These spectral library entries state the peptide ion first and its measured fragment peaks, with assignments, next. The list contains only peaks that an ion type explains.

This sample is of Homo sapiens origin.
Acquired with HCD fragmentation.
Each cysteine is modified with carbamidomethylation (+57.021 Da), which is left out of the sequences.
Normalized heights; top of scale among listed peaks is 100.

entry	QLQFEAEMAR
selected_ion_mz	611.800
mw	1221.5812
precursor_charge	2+
[120.08,58%] = immonium F
[158.09,9%] = y1-NH3+
[175.12,58%] = y1+
[201.09,11%] = internal EA
[214.16,31%] = a2+
[224.14,59%] = b2-H2O+
[225.12,30%] = b2-NH3+
[242.15,12%] = b2+
[246.16,9%] = y2+
[277.12,13%] = internal FE
[352.20,18%] = b3-H2O+
[353.18,73%] = b3-NH3+
[377.20,35%] = y3+
[482.22,11%] = y8-H2O++
[506.24,33%] = y4+
[577.28,90%] = y5+
[602.80,30%] = precursor-H2O++
[706.32,82%] = y6+
[853.39,100%] = y7+
[963.43,17%] = y8-H2O+
[964.44,39%] = y8-NH3+
[981.45,73%] = y8+
//
Match probability: 0.99

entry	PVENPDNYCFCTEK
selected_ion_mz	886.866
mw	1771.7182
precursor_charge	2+
[129.10,12%] = y1-H2O+
[133.04,10%] = immonium C(cam)
[136.07,9%] = immonium Y
[147.11,11%] = y1+
[169.13,100%] = a2+
[197.13,58%] = b2+
[231.10,4%] = internal TE
[244.09,10%] = internal EN
[258.14,5%] = y2-H2O+
[326.17,27%] = b3+
[327.13,8%] = internal NPD
[343.16,4%] = internal VEN
[377.20,9%] = y3+
[412.22,4%] = a4+
[423.18,4%] = b4-NH3+
[440.21,23%] = b4+
[537.23,14%] = y4+
[667.26,13%] = y10++
[684.29,8%] = y5+
[844.32,16%] = y6+
[1007.39,10%] = y7+
[1121.44,10%] = y8+
[1236.46,5%] = y9+
[1333.52,59%] = y10+
[1447.57,8%] = y11+
[1559.59,4%] = y12-NH3+
[1576.61,12%] = y12+
//
Match probability: 0.99